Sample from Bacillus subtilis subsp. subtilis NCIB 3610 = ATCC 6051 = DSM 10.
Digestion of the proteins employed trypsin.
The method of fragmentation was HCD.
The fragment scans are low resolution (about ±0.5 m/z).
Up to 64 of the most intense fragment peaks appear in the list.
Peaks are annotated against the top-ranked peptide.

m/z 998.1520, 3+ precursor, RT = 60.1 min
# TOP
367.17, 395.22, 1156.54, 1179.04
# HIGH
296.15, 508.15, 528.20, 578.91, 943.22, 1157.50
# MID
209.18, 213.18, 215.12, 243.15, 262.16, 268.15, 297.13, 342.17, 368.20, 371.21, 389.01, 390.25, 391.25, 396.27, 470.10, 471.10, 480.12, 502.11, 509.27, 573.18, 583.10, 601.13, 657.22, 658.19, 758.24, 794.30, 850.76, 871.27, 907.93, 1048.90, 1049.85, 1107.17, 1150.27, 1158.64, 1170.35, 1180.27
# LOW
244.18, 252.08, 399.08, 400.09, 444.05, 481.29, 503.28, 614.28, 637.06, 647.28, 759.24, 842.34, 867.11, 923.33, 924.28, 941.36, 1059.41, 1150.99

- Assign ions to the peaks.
  395.22	b4
1179.04	y22 2+
1156.54	y10
296.15	b3
1157.50	y10 isotope
943.22	y17 2+
578.91	y10 2+
528.20	y4
396.27	b4 isotope
262.16	y2
850.76	y15 2+
758.24	y6
268.15	a3
391.25	y3
1048.90	y19 2+
871.27	y7
657.22	y5
1059.41	y9
759.24	y6 isotope
614.28	y11 2+

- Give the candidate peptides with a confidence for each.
  [Gln->pyro-Glu]-QALVIEGSDVLANHFGMAPGMLTEHESR (99%)

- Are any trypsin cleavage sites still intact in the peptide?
  None.

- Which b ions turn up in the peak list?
  b3 and b4.

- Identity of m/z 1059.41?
  Assignment for m/z 1059.41: y9, i.e. the last 9 residues (GMLTEHESR), charge 1+.